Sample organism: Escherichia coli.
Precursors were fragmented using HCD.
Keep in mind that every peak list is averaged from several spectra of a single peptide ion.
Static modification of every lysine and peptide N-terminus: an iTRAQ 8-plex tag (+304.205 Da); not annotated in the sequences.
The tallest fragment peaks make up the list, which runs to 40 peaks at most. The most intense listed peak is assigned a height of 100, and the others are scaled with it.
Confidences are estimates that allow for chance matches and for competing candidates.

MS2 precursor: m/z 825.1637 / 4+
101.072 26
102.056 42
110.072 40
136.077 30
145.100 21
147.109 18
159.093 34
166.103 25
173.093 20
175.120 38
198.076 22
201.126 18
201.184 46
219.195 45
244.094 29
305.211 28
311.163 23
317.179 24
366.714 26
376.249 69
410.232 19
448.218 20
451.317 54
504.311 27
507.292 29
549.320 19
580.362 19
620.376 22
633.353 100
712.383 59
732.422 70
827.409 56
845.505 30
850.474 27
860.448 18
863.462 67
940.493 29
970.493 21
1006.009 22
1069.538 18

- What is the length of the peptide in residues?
  The peptide has 27 residues.

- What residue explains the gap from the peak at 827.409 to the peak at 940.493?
  Gap of 113.084 observed, consistent with residue mass 113.084 for leucine or isoleucine (L/I).

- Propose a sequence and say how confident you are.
  #1 AQEVLATANEVADHADAFAELDYNIFR	almost certain

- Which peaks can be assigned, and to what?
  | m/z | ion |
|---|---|
| 101.072 | Q immonium |
| 102.056 | E immonium |
| 110.072 | H immonium |
| 136.077 | Y immonium |
| 145.100 | internal AT-CO |
| 173.093 | internal AT |
| 175.120 | y1+ |
| 244.094 | internal NE |
| 305.211 | tag ion |
| 376.249 | b1+ |
| 504.311 | b2+ |
| 549.320 | y4+ |
| 633.353 | b3+ |
| 712.383 | y5+ |
| 732.422 | b4+ |
| 827.409 | y6+ |
| 845.505 | b5+ |
| 940.493 | y7+ |
| 970.493 | b16++ |
| 1006.009 | b17++ |
| 1069.538 | y8+ |